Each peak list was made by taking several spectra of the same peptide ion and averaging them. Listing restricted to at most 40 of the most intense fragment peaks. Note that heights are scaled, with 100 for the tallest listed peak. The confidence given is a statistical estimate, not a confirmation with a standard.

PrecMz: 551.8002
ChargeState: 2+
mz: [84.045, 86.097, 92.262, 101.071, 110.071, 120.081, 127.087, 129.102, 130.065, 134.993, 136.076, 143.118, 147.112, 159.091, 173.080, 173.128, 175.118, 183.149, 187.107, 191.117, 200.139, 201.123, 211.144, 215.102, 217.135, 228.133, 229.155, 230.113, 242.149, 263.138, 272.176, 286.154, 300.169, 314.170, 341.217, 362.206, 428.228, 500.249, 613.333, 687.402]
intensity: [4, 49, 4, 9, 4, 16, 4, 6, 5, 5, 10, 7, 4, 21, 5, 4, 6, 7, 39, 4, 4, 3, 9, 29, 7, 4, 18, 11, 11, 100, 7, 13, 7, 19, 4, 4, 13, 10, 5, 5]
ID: DVVWLQVPF
Estimated confidence: 99%
Mods: none | Theoretical neutral mass: 1101.5859 Da | Cleavages seen: 6 of 8 | Order not shown by the fragments: D1-V2, P8-F9
Ions assigned: y2 = 263.138 | immonium L/I = 86.097 | a2 = 187.107 | b2 = 215.102 | immonium W = 159.091 | b3 = 314.170 | immonium F = 120.081 | int. WLQ = 428.228 | int. VW = 286.154 | int. LQ = 242.149 | b4 = 500.249 | immonium Q = 101.071 | int. WL = 300.169 | int. WL-CO = 272.176 | b5 = 613.333 | int. QV = 228.133 | int. QV-CO = 200.139 | immonium Q-NH3 = 84.045 | int. LQV = 341.217 | y3 = 362.206

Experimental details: The origin of the sample is Escherichia coli. Which fragmentation method? HCD.